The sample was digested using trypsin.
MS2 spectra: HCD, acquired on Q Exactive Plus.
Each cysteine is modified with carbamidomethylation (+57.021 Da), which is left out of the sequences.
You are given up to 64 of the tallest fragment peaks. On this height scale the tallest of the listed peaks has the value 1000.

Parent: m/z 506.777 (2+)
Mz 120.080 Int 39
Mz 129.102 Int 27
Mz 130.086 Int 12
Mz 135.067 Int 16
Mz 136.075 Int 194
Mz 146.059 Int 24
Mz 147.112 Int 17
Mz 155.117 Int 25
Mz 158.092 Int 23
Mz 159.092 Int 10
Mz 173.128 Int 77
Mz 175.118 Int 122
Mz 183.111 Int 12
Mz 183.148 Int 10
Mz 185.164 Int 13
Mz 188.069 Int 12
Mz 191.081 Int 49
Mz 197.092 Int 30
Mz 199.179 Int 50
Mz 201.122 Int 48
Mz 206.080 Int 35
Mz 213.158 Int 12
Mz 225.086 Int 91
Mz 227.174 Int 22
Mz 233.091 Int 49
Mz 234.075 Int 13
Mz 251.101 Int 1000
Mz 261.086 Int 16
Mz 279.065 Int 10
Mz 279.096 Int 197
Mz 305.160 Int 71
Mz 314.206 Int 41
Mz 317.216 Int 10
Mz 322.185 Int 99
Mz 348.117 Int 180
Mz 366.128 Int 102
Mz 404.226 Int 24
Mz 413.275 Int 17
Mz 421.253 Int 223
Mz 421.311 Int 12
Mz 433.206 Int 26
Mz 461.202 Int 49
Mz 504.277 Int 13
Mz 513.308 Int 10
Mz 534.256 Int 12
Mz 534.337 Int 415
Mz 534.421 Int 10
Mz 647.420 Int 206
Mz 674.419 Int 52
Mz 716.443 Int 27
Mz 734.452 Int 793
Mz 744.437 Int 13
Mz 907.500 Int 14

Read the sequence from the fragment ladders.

At charge 2+, a precursor m/z of 506.777 gives a neutral mass of 1011.539 Da.

The y series goes from the C-terminus, and its starting value is water plus a proton (19.018):
y1 175.118: +156.100 = R
y2 322.185: +147.067 = F
y3 421.253: +99.068 = V
y4 534.337: +113.084 = L/I
y5 647.420: +113.083 = L/I
y6 734.452: +87.032 = S
Subtract the last y ion from the whole peptide (MH+): 278.09 = a gap that could be D + Y, or F + M, or M + M(+15.99)

In the b series, reading runs from the N-terminus and begins at a proton (1.007):
b2 279.096: +278.089 = a gap that could be D + Y, or M + M(+15.99)
b3 366.128: +87.032 = S

Combined: <278.089>SLLVFR. These steps give only the mass of each gap. Read L as L or I.

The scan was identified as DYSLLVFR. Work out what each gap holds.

DY weighs 278.090, for the gap of 278.089.
Its calculated mass is 1011.539 Da, and the precursor gives 1011.539.

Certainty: very high
Fragment assignments:
120.080 Imm-F
136.075 Imm-Y
158.092 y1-NH3
173.128 int SL-CO
175.118 y1
183.111 int SL-H2O
185.164 int LV-CO
199.179 int LL-CO
201.122 int SL
213.158 int LV
227.174 int LL
251.101 a2
261.086 b2-H2O
279.096 b2
305.160 y2-NH3
314.206 int SLL
322.185 y2
348.117 b3-H2O
366.128 b3
404.226 y3-NH3
413.275 int SLLV
421.253 y3
461.202 b4-H2O
534.337 y4
647.420 y5
716.443 y6-H2O
734.452 y6